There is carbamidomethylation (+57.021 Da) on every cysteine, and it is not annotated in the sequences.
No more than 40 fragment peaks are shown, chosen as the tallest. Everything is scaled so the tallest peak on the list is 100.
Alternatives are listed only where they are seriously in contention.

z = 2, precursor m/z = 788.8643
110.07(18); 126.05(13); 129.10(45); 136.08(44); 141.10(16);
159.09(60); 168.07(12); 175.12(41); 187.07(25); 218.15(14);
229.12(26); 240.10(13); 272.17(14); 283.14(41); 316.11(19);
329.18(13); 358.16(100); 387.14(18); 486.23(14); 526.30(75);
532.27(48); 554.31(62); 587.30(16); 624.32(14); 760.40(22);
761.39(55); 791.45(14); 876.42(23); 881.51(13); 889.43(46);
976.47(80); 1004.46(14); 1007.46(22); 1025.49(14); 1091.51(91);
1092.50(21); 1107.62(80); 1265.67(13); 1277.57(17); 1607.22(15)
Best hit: GELWDSGATQGQEAK (prob. 0.99)
Modifications: none; Molecular formula: C66H101N19O26; Monoisotopic mass: 1575.7165 Da; Mass error: -1.6 ppm; Explained intensity: 39%; Bonds covered: 8 of 14; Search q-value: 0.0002; Source protein: WASH complex subunit 2 (Washc2, Q6PGL7); Position in protein: 637-651
Annotated peaks: 1091.51 y11, 976.47 y10, 159.09 W immonium, 761.39 y7, 532.27 y5, 889.43 y9, 129.10 y1-H2O, 187.07 b2, 1277.57 y12, 486.23 b4, 218.15 y2, 329.18 y3-H2O

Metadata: Sample origin: Mus musculus. Sample details: material: whole brain; genotype: microglia-specific Grb2 knockout (Cx3cr1-Cre Grb2 fl/fl); health: hydrocephalus. The digest was prepared with trypsin. Instrument: Q Exactive Plus, HCD.